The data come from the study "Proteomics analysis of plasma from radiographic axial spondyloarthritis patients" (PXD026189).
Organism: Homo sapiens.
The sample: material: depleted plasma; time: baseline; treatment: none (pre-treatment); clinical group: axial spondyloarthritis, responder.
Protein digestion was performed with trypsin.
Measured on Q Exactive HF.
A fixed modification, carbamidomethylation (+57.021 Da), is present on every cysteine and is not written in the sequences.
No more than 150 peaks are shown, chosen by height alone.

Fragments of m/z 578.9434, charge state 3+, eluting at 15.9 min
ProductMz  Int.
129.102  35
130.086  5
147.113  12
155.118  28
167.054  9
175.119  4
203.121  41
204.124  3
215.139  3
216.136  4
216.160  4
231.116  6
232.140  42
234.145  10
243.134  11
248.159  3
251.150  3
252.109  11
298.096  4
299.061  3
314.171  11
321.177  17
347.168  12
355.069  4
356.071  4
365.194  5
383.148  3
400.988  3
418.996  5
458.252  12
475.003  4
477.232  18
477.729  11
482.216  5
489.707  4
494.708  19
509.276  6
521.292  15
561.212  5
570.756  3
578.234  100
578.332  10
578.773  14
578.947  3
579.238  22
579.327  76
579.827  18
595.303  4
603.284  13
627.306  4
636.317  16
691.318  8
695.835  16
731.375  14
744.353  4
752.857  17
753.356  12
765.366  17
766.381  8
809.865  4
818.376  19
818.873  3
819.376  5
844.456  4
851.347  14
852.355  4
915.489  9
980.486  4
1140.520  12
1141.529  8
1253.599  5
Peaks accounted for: 147.11 = y1 +K, 234.15 = y2 +S, 321.18 = y3 +S, 521.29 = y5 +SI, 636.32 = y6 +D, 765.37 = y7 +Q[Deamidated], 980.49 = y9 +SK, 1140.52 = y10 +C, 1253.60 = y11 +I, 627.31 = y11++, 695.84 = y12++ +H, 752.86 = y13++ +N, 818.38 = y14++ +M, 231.12 = b2 +VM, 482.22 = b4 +NH, 595.30 = b5 +I, 129.10 = y1-H2O, 130.09 = y1-NH3, 216.14 = y2-H2O, 809.87 = y14-NH3++, 203.12 = a2, 578.95 = precursor+++, 251.15 = int HI, 252.11 = int NH, 365.19 = int NHI, 383.15 = int MNH, 204.12 = a2 M+1, 753.36 = y13++ M+1, 818.87 = y14++ M+1, 819.38 = y14++ M+2, 1141.53 = y10 M+1
Putative peptide: VMNHICSKQ[Deamidated]DSISSK
ID confidence: 99%
Other contenders: none
Modified residues: deamidation on Q9; Formula: C70H119N21O26S2; Calculated monoisotopic mass: 1733.8077 Da; Mass error: +0.4 ppm; Explained intensity: 37%; Bonds covered: 12 of 14; Source protein: Afamin (AFM, P43652); Observed mass: 1733.808 Da